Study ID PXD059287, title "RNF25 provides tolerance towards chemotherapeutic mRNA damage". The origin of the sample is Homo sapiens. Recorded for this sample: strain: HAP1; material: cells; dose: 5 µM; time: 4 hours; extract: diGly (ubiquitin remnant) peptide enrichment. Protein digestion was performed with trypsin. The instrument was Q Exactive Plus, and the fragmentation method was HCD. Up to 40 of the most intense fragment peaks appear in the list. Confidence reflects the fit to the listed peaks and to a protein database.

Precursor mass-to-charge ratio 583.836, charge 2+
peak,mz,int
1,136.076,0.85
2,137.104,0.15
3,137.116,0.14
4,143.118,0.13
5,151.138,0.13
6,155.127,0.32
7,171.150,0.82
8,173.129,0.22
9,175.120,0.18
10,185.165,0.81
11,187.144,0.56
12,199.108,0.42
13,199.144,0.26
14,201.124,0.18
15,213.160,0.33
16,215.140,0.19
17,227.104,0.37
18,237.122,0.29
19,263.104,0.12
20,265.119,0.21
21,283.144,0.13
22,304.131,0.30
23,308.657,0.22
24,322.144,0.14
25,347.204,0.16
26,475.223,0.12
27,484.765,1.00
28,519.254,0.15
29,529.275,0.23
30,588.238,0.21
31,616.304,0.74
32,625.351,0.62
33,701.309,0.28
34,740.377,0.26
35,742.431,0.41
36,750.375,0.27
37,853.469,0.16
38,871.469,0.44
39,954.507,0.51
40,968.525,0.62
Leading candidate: VLTIDPTEFK(+4.03) - very strong
Modified residues: a SILAC label on K10; Molecular formula: C54H83[2H]4N11O17; Matched intensity: 22%; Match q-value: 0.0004; From protein: Coatomer subunit alpha (COPA, P53621); Precursor neutral mass: 1165.657 Da
Fragment annotation:
151.138  y1
625.351  y5
740.377  y6
853.469  y7
954.507  y8
213.160  b2
185.165  a2
475.223  int(PTEF)